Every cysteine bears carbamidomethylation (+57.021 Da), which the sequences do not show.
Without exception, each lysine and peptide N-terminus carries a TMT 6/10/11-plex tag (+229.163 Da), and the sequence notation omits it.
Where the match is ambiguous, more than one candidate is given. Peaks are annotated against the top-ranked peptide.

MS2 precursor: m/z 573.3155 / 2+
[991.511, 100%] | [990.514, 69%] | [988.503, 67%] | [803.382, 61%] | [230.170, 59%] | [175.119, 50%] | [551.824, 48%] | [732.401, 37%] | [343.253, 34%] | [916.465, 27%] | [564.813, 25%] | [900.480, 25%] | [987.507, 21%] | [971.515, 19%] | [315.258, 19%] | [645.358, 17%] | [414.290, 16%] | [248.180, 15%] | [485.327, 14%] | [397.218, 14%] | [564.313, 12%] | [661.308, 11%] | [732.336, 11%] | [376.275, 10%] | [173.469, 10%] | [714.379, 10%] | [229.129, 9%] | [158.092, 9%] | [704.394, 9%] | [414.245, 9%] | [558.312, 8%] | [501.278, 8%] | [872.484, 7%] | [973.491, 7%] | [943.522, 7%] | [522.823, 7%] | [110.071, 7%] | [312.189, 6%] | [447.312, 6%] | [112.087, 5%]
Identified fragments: y1 (175.119), y4 (414.245), y5 (501.278), y6 (661.308), y8 (803.382), b1 (343.253), b2 (414.290), b3 (485.327), b4 (645.358), b7 (900.480), b8 (971.515), y1-NH3 (158.092), y2-NH3 (229.129), y4-NH3 (397.218), b5-H2O (714.379), a1 (315.258), a7 (872.484), a8 (943.522), prec-H2O^2 (564.313), immonium R-NH3 (112.087), tag ion (230.170)
Likeliest peptide: LAACSPAAR
P(correct): 99%
Also possible: n/a
Mods: only the fixed ones | Monoisotopic mass: 1144.6226 Da | Precursor error: -5.3 ppm | Matched intensity: 46% | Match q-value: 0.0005 | Species: Chaetomium thermophilum | Neutral mass: 1144.616 Da | Order not fixed by the main ion series: P6-A7

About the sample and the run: The biological source of the sample is Thermochaetoides thermophila. Digested with trypsin. Fragmentation: HCD; instrument: Q Exactive Plus.